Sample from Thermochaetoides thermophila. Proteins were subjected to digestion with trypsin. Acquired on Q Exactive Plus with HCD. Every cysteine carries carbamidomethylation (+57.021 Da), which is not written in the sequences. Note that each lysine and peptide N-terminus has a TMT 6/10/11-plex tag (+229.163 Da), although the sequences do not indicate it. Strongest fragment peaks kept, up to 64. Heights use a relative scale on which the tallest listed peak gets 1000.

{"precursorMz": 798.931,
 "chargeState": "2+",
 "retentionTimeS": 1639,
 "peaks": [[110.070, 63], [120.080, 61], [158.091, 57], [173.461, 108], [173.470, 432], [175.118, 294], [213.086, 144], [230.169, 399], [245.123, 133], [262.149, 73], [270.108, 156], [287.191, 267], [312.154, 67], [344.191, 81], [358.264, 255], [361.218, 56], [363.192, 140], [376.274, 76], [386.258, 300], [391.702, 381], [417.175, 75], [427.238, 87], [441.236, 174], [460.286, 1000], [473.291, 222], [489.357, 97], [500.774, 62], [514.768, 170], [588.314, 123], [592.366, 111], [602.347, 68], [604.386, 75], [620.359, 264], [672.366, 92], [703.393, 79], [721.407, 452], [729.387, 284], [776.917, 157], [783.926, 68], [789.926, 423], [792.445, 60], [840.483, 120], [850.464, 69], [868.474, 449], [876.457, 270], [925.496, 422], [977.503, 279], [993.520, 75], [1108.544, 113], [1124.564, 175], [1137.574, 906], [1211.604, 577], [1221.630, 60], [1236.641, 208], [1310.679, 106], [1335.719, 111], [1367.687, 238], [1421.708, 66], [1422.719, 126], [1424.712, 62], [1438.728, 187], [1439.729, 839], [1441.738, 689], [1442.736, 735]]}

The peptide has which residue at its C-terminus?
That is arginine (R).

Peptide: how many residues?
A total of 13 residues.

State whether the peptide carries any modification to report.
No, none.

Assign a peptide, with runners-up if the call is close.
GVSFTFGPDVVSR (0.99)

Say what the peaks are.
  175.118 y1 +R
  262.149 y2 +S
  361.218 y3 +V
  460.286 y4 +V
  672.366 y6 +PD
  729.387 y7 +G
  876.457 y8 +F
  977.503 y9 +T
  1124.564 y10 +F
  1211.604 y11 +S
  1310.679 y12 +V
  287.191 b1 +G
  386.258 b2 +V
  473.291 b3 +S
  620.359 b4 +F
  721.407 b5 +T
  868.474 b6 +F
  925.496 b7 +G
  1137.574 b9 +PD
  1236.641 b10 +V
  1335.719 b11 +V
  158.091 y1-NH3
  245.123 y2-NH3
  344.191 y3-NH3
  602.347 b4-H2O
  703.393 b5-H2O
  850.464 b6-H2O
  358.264 a2
  592.366 a4
  840.483 a6
  789.926 prec-H2O++
  213.086 int. PD
  270.108 int. GPD
  312.154 int. PDV
  417.175 int. FGPD
  120.080 imm(F)
  230.169 cleaved tag

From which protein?
Serine/threonine-protein phosphatase (CTHT_0069360, G0SHA9, Chaetomium thermophilum), residues 222 to 234.

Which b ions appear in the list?
b1, b2, b3, b4, b5, b6, b7, b9, b10 and b11.

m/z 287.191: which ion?
Identity of m/z 287.191: b1 - the first residue (G), charge 1+.

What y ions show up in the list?
y1, y2, y3, y4, y6, y7, y8, y9, y10, y11 and y12.